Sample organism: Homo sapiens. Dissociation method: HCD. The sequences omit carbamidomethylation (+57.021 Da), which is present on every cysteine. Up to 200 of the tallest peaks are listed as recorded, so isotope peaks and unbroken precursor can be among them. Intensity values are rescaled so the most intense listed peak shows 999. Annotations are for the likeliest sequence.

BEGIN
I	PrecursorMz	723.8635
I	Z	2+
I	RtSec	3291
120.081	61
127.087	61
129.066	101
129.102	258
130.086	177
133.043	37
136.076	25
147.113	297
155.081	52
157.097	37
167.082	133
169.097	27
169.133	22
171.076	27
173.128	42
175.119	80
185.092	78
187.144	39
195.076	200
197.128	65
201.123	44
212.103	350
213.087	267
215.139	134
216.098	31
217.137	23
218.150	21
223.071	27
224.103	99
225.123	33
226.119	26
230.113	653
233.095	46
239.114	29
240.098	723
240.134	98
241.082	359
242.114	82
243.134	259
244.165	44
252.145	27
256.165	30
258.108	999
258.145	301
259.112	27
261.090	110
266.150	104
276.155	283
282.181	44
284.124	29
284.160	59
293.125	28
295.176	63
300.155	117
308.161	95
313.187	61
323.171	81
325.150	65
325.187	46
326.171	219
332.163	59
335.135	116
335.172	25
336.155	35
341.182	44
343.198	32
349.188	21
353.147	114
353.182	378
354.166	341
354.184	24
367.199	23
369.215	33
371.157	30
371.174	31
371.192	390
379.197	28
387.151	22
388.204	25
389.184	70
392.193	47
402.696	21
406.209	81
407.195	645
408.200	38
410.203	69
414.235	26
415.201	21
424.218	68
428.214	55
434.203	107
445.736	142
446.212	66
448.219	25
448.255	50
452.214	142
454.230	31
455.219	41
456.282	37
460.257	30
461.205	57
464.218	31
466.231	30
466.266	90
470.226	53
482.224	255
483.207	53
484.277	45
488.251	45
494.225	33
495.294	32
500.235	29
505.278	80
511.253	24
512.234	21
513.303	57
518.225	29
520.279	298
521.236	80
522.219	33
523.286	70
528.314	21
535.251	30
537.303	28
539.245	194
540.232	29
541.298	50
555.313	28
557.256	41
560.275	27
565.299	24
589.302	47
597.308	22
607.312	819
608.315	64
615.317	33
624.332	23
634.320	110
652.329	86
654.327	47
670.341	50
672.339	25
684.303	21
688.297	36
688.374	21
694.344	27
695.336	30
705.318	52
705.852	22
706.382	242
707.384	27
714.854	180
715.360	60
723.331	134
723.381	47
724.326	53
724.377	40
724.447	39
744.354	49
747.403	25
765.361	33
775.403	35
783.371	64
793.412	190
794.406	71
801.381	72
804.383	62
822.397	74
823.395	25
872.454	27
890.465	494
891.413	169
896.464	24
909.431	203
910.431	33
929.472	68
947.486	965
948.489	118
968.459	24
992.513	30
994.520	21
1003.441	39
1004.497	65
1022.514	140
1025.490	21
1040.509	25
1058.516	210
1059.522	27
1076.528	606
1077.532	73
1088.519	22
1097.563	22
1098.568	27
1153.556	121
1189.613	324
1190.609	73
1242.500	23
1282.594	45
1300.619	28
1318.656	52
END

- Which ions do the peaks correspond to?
  y1 +K (147.11) | y2 +E (276.16) | y3 +M (407.20) | y4 +I (520.28) | y5 +S (607.31) | y6 +V (706.38) | y7 +S (793.41) | y8 +P (890.47) | y8^2 (445.74) | y9 +G (947.49) | y10 +E (1076.53) | y11 +I (1189.61) | y12 +E (1318.66) | b2 +QE (258.11) | b3 +I (371.19) | b4 +E (500.24) | b5 +G (557.26) | b12 (1300.62) | y1-H2O (129.10) | y1-NH3 (130.09) | y2-H2O (258.15) | y3-H2O (389.18) | y5-H2O (589.30) | y6-H2O (688.37) | y7-H2O (775.40) | y7-H2O^2 (388.20) | y8-H2O (872.45) | y9-H2O (929.47) | y10-H2O (1058.52) | b2-H2O (240.10) | b2-NH3 (241.08) | b3-H2O (353.18) | b3-NH3 (354.17) | b4-H2O (482.22) | b4-NH3 (483.21) | b5-H2O (539.25) | b5-NH3 (540.23) | b8-H2O (822.40) | b9-H2O (909.43) | b10-H2O (1022.51) | b11-H2O (1153.56) | b12-H2O (1282.59) | a2 (230.11) | a3 (343.20) | precursor-H2O^2 (714.85) | int(GP-CO) (127.09) | int(GP) (155.08) | int(PS-CO) (157.10) | int(PS-H2O) (167.08) | int(SI-CO) (173.13) | int(PS) (185.09) | int(SI) (201.12) | int(EI-CO) (215.14) | int(GPS-H2O) (224.10) | int(EI-H2O) (225.12) | int(ME-CO) (233.10) | int(GPS) (242.11) | int(EI) (243.13) | int(ME) (261.09) | int(PSV-H2O) (266.15) | int(EGP) (284.12) | int(PSV) (284.16) | int(IEG) (300.16) | int(SIM) (332.16) | int(GPSV) (341.18) | int(EGPS) (371.16) | int(SIME) (461.21) | int(PSVSI) (484.28) | int(PSVSIM) (615.32) | b2 M+1 (259.11) | b3-H2O M+1 (354.18) | y3 M+1 (408.20) | y5 M+1 (608.32) | y6 M+1 (707.38) | precursor-H2O^2 M+1 (715.36) | b8-H2O M+1 (823.40) | b9-H2O M+1 (910.43) | y9 M+1 (948.49) | y10-H2O M+1 (1059.52) | y10 M+1 (1077.53) | y11 M+1 (1190.61)

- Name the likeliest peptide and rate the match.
  QEIEGPSVSIMEK
Probability correct: 99%

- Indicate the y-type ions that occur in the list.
  y1, y2, y3, y4, y5, y6, y7, y8, y9, y10, y11 and y12.

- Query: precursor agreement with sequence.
  With a calculated m/z of 723.8609, the error comes to +3.6 ppm.